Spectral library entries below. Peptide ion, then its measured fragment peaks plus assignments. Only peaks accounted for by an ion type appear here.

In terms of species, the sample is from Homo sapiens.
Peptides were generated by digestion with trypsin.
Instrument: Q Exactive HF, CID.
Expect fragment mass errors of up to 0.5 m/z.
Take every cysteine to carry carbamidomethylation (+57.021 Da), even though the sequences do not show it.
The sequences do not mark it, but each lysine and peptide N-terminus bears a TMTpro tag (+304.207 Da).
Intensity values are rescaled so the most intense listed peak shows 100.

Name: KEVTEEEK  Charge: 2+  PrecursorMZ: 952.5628
1453.81 29.6 [b7]
1324.83 15.8 [b6]
1195.72 35.7 [b5]
1167.68 33.6 [y7]
1150.63 13.3 [y7-NH3]
1038.65 23.5 [y6]
965.65 25.5 [b3]
940.53 33.3 [y5 13C]
939.53 46.3 [y5]
867.54 40.0 [b2 13C]
866.56 99.3 [b2]
839.51 18.7 [y4 13C]
838.49 44.9 [y4]
821.43 13.8 [y4-NH3]
738.49 44.4 [b1 13C]
737.53 100.0 [b1]
709.53 46.8 [a1 or y3]
580.36 26.8 [y2]
562.37 12.1 [y2-H2O]
452.31 20.1 [y1 13C]
451.36 57.8 [y1]
Certainty: 99%

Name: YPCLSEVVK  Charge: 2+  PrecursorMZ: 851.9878
1253.63 6.0 [b8 13C]
1252.65 18.3 [b8]
1236.74 23.4 [y8 13C]
1235.73 100.0 [y8]
1154.56 3.8 [b7 13C]
1153.58 15.8 [b7]
1138.70 2.3 [y7]
1055.55 2.5 [b6 13C]
1054.54 11.3 [b6]
978.66 6.1 [y6]
925.50 4.8 [b5]
865.55 10.9 [y5]
843.10 12.7 [parent-H2O²⁺]
838.47 9.5 [b4]
810.44 3.2 [a4]
778.45 6.2 [y4]
725.35 5.4 [b3]
649.45 11.6 [y3]
618.38 2.9 [y8²⁺]
550.41 18.1 [y2]
469.25 5.5 [b1 13C]
468.30 54.9 [b1]
451.34 26.7 [y1]
440.28 18.9 [a1]
Certainty: 99%

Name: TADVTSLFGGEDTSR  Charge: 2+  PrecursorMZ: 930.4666
1497.75 46.7 [b12]
1454.65 28.2 [y14]
1383.66 24.4 [y13]
1382.71 16.5 [b11]
1269.58 25.8 [y12 13C]
1268.60 97.6 [y12]
1169.57 38.0 [y11]
1140.62 18.3 [b8 13C]
1139.60 63.0 [b8]
1068.44 28.3 [y10]
992.51 22.4 [b7]
981.46 16.4 [y9]
974.51 34.4 [b7-H2O]
921.46 58.9 [parent-H2O²⁺]
879.54 19.2 [b6]
869.41 16.8 [y8 13C]
868.38 39.8 [y8]
861.47 18.1 [b6-H2O]
792.45 22.6 [b5]
721.36 63.2 [y7]
691.45 29.9 [b4]
592.32 100.0 [b3]
363.20 38.7 [y3]
Certainty: 99%